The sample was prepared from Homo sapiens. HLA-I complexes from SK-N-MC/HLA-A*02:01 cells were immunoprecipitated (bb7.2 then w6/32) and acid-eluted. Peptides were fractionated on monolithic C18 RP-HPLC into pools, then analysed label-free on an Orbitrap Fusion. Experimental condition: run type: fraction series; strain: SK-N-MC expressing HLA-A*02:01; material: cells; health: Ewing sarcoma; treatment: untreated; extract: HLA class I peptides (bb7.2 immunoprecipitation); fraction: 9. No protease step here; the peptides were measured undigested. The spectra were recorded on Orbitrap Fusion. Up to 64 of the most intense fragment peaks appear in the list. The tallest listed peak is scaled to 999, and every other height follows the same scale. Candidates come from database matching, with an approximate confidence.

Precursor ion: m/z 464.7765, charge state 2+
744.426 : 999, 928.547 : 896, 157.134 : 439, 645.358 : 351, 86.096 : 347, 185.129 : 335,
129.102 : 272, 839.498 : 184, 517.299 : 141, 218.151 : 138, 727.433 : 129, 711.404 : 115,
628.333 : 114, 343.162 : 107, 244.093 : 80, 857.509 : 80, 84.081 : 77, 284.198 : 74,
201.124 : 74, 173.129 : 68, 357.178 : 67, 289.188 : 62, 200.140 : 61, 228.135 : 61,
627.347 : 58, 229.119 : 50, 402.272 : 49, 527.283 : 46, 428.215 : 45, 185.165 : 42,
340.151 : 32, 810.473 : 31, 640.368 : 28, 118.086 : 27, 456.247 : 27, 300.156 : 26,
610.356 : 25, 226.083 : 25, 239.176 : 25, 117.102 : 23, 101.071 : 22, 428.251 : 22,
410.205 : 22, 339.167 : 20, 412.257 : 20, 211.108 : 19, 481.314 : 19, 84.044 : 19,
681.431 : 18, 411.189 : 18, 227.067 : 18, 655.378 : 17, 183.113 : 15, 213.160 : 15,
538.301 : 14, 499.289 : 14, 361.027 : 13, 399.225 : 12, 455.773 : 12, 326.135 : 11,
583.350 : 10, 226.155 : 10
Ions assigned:
- 218.151: y2
- 289.188: y3
- 402.272: y4
- 517.299: y5
- 645.358: y6
- 744.426: y7
- 857.509: y8
- 185.129: b2
- 284.198: b3
- 412.257: b4
- 527.283: b5
- 640.368: b6
- 711.404: b7
- 839.498: b8
- 200.140: y2-H2O
- 201.124: y2-NH3
- 499.289: y5-H2O
- 627.347: y6-H2O
- 628.333: y6-NH3
- 157.134: a2
- 455.773: p-H2O^2
- 928.547: p
- 185.165: internal-LV-CO
- 213.160: internal-LV
- 228.135: internal-VQ
- 229.119: internal-DL
- 244.093: internal-QD
- 300.156: internal-DLA
- 343.162: internal-VQD
- 357.178: internal-QDL
- 428.215: internal-QDLA
- 428.251: internal-DLAK
- 456.247: internal-LVQD
- 84.044: Imm-Q-NH3
- 84.081: Imm-K-NH3
- 86.096: Imm-L/I
- 101.071: Imm-Q
Best match: ALVQDLAKA
Confidence in the match: almost certain, 99%
Precursor mass error: -0.5 ppm
Explained intensity: 86%
Cleavages seen: 8 of 8
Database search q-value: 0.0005
Taxon: Homo sapiens
Stretches of unproven order: none